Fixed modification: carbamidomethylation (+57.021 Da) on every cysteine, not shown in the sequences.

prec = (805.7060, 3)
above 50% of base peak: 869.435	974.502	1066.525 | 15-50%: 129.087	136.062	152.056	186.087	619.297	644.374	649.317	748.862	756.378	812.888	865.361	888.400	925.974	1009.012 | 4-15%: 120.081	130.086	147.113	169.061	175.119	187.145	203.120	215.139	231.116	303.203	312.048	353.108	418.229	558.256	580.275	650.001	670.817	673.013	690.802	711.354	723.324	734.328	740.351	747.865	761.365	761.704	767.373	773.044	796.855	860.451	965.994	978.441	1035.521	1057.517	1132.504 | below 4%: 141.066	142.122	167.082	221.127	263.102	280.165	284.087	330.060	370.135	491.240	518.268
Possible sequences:
* GQDS[Phospho]PLLQRPQHLMDQGQMR (very high)
Formula: C96H160N33O34PS2; Precursor error: -0.9 ppm; Bonds covered: 14 of 19; Protein: Brefeldin A-inhibited guanine nucleotide-exchange protein 3 (ARFGEF3, Q5TH69); Observed mass: 2414.096 Da; Stretches of unproven order: G1-Q2, D3-S4, P10-Q11, G17-M19
Peak annotations: b2-NH3 (169.061); y1 (175.119); b2 (186.087); b3-NH3 (284.087); b4-H3PO4 (370.135); y4 (491.240); y9 2+ (558.256); b6-H3PO4 (580.275); y5 (619.297); y11 2+ (670.817); y6 (734.328); y12-NH3 2+ (740.351); y12 2+ (748.862); precursor-H3PO4 3+ (773.044); y13 2+ (812.888); y7 (865.361); y14 2+ (869.435); y15 2+ (925.974); y16-NH3 2+ (965.994); y16 2+ (974.502); y8 (978.441); y17-H3PO4 2+ (1009.012); y18-H3PO4 2+ (1066.525)

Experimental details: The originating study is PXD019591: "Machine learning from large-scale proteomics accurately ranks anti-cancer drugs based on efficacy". The sample was obtained from Homo sapiens. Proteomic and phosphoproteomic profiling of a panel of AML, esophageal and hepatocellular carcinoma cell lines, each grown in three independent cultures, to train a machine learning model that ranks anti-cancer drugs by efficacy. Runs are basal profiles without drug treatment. Recorded for this sample: material: cancer cell line. Protein cleavage by trypsin. Run on Q Exactive Plus.